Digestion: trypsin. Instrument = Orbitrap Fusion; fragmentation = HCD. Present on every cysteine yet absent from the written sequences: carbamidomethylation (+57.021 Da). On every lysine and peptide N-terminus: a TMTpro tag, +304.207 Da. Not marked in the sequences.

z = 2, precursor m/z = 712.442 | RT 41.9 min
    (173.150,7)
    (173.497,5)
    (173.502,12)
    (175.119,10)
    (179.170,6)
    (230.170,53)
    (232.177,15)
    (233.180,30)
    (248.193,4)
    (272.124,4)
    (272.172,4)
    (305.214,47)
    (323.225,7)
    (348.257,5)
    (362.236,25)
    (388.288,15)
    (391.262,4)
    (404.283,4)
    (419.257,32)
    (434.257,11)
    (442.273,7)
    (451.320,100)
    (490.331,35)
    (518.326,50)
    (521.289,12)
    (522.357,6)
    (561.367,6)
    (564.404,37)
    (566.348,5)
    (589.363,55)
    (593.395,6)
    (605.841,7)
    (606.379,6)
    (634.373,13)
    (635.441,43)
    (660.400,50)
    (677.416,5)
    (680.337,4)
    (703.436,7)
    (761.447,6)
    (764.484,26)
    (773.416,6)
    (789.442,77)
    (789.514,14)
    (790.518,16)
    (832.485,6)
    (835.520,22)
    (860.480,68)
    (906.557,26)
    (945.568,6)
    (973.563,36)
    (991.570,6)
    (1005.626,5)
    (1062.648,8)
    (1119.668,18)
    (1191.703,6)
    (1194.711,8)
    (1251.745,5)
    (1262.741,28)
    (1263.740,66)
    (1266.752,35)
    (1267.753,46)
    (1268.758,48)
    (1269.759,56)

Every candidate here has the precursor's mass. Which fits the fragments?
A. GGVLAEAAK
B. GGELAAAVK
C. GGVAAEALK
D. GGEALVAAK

The peptide is GGVAAEALK (C). Series b and y, matched ions: 10 for A, 6 for B, 16 for C and 8 for D.

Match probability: 99%
Interpreted peaks: 272.124 is AAE internal; 305.214 is intact tag; 362.236 is b1; 391.262 is a2; 419.257 is b2; 451.320 is y1; 490.331 is a3; 518.326 is b3; 561.367 is a4; 564.404 is y2; 589.363 is b4; 635.441 is y3; 660.400 is b5; 703.436 is precursor-H2O++; 761.447 is a6; 764.484 is y4; 789.442 is b6; 832.485 is a7; 835.520 is y5; 860.480 is b7; 906.557 is y6; 945.568 is a8; 973.563 is b8; 1005.626 is y7; 1062.648 is y8